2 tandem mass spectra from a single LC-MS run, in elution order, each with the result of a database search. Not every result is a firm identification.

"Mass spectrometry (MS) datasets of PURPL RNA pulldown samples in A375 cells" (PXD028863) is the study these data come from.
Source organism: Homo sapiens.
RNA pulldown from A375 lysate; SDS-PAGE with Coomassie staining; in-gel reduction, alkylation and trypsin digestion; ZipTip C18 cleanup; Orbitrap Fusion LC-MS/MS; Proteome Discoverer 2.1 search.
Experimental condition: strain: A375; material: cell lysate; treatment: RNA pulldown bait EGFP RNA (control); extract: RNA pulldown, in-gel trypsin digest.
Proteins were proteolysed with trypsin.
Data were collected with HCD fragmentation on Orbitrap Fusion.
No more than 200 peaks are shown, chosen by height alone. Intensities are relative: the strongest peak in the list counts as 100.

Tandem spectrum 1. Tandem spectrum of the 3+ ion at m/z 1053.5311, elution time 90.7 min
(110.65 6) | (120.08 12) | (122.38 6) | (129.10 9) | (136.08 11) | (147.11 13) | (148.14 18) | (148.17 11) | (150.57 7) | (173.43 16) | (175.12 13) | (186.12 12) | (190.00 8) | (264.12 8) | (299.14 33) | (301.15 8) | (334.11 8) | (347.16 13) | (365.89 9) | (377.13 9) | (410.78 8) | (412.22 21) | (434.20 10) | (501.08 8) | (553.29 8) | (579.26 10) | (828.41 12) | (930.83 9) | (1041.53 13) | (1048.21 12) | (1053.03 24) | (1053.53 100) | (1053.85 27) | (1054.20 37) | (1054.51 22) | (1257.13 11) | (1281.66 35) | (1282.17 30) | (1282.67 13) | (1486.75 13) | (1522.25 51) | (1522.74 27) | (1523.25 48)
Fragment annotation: none made
ID: unidentified
Precursor neutral mass: 3157.571 Da

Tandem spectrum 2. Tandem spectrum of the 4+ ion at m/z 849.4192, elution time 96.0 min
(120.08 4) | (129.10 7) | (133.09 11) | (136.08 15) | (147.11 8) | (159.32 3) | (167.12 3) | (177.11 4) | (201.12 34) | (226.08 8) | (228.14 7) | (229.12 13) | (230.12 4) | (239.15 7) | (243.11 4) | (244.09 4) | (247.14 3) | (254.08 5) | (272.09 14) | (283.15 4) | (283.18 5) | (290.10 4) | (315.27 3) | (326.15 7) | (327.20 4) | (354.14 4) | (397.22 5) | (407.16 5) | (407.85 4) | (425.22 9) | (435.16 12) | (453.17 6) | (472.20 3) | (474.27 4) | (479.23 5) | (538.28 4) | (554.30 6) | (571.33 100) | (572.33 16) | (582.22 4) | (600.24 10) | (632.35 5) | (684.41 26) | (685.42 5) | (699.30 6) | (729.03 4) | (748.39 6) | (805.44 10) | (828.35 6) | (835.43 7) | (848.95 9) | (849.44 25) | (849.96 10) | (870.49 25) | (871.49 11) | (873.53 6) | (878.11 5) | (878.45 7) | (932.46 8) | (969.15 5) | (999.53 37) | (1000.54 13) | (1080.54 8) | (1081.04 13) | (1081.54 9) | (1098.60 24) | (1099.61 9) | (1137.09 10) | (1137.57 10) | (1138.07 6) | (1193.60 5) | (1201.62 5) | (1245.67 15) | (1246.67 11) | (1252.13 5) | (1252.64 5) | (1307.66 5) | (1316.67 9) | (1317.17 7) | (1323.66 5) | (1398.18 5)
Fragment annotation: none made
ID: unassigned
Precursor neutral mass: 3393.648 Da